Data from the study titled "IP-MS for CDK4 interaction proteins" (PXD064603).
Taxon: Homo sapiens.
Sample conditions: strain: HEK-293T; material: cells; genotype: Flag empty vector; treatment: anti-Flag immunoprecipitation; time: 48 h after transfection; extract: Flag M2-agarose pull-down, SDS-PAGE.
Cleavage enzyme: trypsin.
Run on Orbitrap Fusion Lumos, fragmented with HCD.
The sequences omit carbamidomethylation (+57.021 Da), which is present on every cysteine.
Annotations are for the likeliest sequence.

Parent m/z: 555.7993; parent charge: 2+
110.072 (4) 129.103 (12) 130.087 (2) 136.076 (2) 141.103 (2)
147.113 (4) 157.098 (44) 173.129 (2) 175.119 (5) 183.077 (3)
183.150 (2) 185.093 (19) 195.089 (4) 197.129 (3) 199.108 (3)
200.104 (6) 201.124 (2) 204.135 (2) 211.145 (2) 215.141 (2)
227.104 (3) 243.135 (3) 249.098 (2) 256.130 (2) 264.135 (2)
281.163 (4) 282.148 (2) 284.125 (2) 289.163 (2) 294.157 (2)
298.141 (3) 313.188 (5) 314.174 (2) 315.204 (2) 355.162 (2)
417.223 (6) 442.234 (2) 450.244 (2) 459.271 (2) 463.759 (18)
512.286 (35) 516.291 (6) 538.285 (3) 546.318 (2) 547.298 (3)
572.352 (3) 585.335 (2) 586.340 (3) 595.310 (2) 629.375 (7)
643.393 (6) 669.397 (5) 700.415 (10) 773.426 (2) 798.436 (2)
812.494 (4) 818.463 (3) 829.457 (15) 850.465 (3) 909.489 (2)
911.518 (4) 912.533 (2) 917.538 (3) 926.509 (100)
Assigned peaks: none
Best candidate: no peptide assigned
Neutral mass: 1109.584 Da